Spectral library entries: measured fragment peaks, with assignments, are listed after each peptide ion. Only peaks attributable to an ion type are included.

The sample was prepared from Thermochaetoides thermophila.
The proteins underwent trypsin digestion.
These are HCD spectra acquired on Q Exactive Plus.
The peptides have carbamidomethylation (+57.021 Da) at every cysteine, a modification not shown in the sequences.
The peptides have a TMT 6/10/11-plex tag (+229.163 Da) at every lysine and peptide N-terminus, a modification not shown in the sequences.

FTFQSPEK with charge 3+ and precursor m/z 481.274
m/z 101.071 (I=3) immonium Q
m/z 120.080 (I=57) immonium F
m/z 199.107 (I=8) PE-28 internal
m/z 227.102 (I=4) PE internal
m/z 230.170 (I=33) intact tag
m/z 292.683 (I=5) y3-18^2
m/z 301.688 (I=48) y3^2
m/z 349.242 (I=5) a1
m/z 376.275 (I=71) y1
m/z 377.238 (I=22) b1
m/z 450.290 (I=7) a2
m/z 460.275 (I=16) b2-18
m/z 478.285 (I=95) b2
m/z 487.307 (I=18) y2-18
m/z 505.317 (I=66) y2
m/z 597.359 (I=21) a3
m/z 602.370 (I=100) y3
m/z 607.344 (I=9) b3-18
m/z 625.353 (I=77) b3
m/z 689.402 (I=32) y4
m/z 725.417 (I=11) a4
m/z 753.412 (I=42) b4
m/z 812.447 (I=7) a5
m/z 822.432 (I=5) b5-18
m/z 840.444 (I=12) b5
Probability correct: 99%

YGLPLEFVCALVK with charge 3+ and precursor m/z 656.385
m/z 102.055 (I=5) immonium E
m/z 120.080 (I=48) immonium F
m/z 133.043 (I=7) immonium C(cam)
m/z 183.148 (I=2) LP-28 internal
m/z 204.079 (I=4) CA-28 internal
m/z 211.143 (I=2) LP internal
m/z 219.149 (I=3) FV-28 internal
m/z 230.170 (I=7) intact tag
m/z 232.074 (I=6) CA internal
m/z 247.143 (I=2) FV internal
m/z 249.122 (I=2) EF-28 internal
m/z 260.105 (I=2) VC internal
m/z 277.117 (I=1) EF internal
m/z 331.142 (I=1) VCA internal
m/z 340.185 (I=8) PLE internal
m/z 345.158 (I=7) CAL internal
m/z 376.274 (I=50) y1
m/z 393.232 (I=1) b1
m/z 410.251 (I=1) y5^2
m/z 450.253 (I=4) b2
m/z 475.343 (I=59) y2
m/z 487.254 (I=2) PLEF internal
m/z 535.343 (I=3) a3
m/z 563.337 (I=46) b3
m/z 588.426 (I=36) y3
m/z 659.464 (I=27) y4
m/z 660.392 (I=2) b4
m/z 745.483 (I=2) a5
m/z 773.474 (I=25) b5
m/z 802.468 (I=2) y5-17
m/z 819.494 (I=38) y5
m/z 874.521 (I=5) a6
m/z 902.516 (I=100) b6
m/z 918.562 (I=5) y6
m/z 1021.587 (I=5) a7
m/z 1049.584 (I=37) b7
m/z 1065.629 (I=2) y7
m/z 1120.657 (I=1) a8
m/z 1148.652 (I=12) b8
Probability correct: 99%

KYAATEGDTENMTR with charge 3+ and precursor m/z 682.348
m/z 104.053 (I=6) immonium M
m/z 158.092 (I=6) y1-17
m/z 175.118 (I=31) y1
m/z 230.170 (I=22) intact tag
m/z 259.139 (I=9) y2-17
m/z 276.166 (I=6) y2
m/z 294.217 (I=18) b1^2
m/z 375.748 (I=22) b2^2
m/z 411.267 (I=54) b3^2
m/z 446.785 (I=40) b4^2
m/z 497.309 (I=28) b5^2
m/z 504.223 (I=6) y4-17
m/z 521.249 (I=29) y4
m/z 561.830 (I=45) b6^2
m/z 587.426 (I=7) b1
m/z 590.340 (I=13) b7^2
m/z 647.855 (I=100) b8^2
m/z 650.291 (I=8) y5
m/z 676.344 (I=48) p-18^3
m/z 676.679 (I=69) p-17^3
m/z 689.371 (I=9) b9-18^2
m/z 698.378 (I=29) b9^2
m/z 751.339 (I=81) y6
m/z 753.893 (I=9) b10-18^2
m/z 762.899 (I=50) b10^2
m/z 810.914 (I=5) b11-18^2
m/z 811.413 (I=6) b11-17^2
m/z 819.921 (I=55) b11^2
m/z 821.528 (I=6) b3
m/z 866.366 (I=9) y7
m/z 885.440 (I=8) b12^2
m/z 885.942 (I=10) b12^2 M+1
m/z 892.561 (I=7) b4
m/z 923.384 (I=51) y8
m/z 1052.430 (I=29) y9
m/z 1153.476 (I=33) y10
m/z 1224.515 (I=28) y11
m/z 1295.554 (I=13) y12
m/z 1458.614 (I=11) y13
Probability correct: 99%

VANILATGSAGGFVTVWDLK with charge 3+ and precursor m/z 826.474
m/z 120.080 (I=30) immonium F
m/z 230.170 (I=40) intact tag
m/z 376.274 (I=100) y1
m/z 489.358 (I=36) y2
m/z 604.385 (I=36) y3
m/z 627.402 (I=35) b4
m/z 655.369 (I=20) y17^3
m/z 740.486 (I=45) b5
m/z 790.467 (I=86) y4
m/z 811.523 (I=64) b6
m/z 889.532 (I=22) y5
m/z 912.571 (I=19) b7
m/z 990.580 (I=51) y6
m/z 1089.653 (I=16) y7
Probability correct: 99%

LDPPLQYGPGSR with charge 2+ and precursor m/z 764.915
m/z 136.075 (I=3) immonium Y
m/z 158.092 (I=2) y1-17
m/z 175.118 (I=7) y1
m/z 230.169 (I=22) intact tag
m/z 315.258 (I=6) a1
m/z 343.253 (I=10) b1
m/z 399.198 (I=3) y4-17
m/z 416.224 (I=2) y4
m/z 436.253 (I=2) PPLQ internal
m/z 458.280 (I=61) b2
m/z 473.245 (I=2) y5
m/z 555.334 (I=2) b3
m/z 636.310 (I=2) y6
m/z 755.911 (I=2) p-18^2
m/z 877.452 (I=2) y8
m/z 893.527 (I=3) b6
m/z 974.505 (I=5) y9
m/z 1053.550 (I=3) y10-18
m/z 1054.534 (I=8) y10-17
m/z 1056.589 (I=2) b7
m/z 1071.555 (I=100) y10
m/z 1186.578 (I=3) y11
Probability correct: 99%